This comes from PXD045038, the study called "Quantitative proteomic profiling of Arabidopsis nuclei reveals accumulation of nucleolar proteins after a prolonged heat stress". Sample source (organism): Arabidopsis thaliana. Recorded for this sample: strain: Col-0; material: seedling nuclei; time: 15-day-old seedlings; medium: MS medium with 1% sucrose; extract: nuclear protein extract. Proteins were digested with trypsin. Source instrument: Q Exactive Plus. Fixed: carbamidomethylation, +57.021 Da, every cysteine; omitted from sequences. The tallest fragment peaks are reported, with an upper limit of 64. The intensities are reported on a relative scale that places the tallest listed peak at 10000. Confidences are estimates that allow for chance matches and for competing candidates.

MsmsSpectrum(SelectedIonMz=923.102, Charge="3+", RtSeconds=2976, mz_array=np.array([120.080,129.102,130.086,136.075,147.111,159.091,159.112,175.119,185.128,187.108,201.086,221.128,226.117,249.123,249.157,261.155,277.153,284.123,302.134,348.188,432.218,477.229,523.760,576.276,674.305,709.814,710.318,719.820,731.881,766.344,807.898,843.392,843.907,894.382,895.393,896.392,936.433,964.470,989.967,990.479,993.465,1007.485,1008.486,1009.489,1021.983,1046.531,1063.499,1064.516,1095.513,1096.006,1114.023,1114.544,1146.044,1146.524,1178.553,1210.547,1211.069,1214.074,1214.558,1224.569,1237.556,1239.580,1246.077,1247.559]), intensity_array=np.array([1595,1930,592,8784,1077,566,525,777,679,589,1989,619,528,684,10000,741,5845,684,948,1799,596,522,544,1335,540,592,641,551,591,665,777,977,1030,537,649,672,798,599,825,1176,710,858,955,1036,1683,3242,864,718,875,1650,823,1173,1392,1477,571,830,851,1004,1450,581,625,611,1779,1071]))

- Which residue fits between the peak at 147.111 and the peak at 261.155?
  The two peaks differ by 114.044; this matches asparagine (N), residue mass 114.043.

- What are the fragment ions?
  {"147.111": "y1+ +K", "261.155": "y2+ +N", "432.218": "y4+ +GN", "576.276": "y6+ +GS", "1224.569": "y11+", "807.898": "y14++ +SFR", "843.392": "y15++ +A", "936.433": "y16++ +W", "993.465": "y17++ +N", "1021.983": "y18++ +G", "1095.513": "y19++ +F", "1146.044": "y20++ +T", "1210.547": "y21++ +E", "1246.077": "y22++ +A", "277.153": "b2+ +YL", "348.188": "b3+ +A", "477.229": "b4+ +E", "129.102": "y1-H2O+", "130.086": "y1-NH3+", "1178.553": "y21-CH4SO++", "1214.074": "y22-CH4SO++", "1237.556": "y22-NH3++", "249.157": "a2+", "185.128": "int. LA", "201.086": "int. AE", "221.128": "int. TF-CO", "226.117": "int. PQ", "249.123": "int. TF", "284.123": "int. AET-H2O", "302.134": "int. AET", "120.080": "imm F", "136.075": "imm Y", "159.091": "imm W", "1096.006": "y19++ isotope"}

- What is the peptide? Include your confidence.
  YLAETFGNWASFRPQYM[Oxidation]IGSGNNK (near certain, 99%)

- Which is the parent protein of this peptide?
  Chloroplast stem-loop binding protein of 41 kDa a, chloroplastic (CSP41A, Q9LYA9), residues 222 to 245 (shared; other genes: 4).

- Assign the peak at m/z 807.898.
  What appears at m/z 807.898 is y14++, namely the last 14 residues (SFRPQYMIGSGNNK), charge 2+.

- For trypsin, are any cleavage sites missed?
  None present.

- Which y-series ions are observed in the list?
  y1, y2, y4, y6, y11, y14, y15, y16, y17, y18, y19, y20, y21 and y22.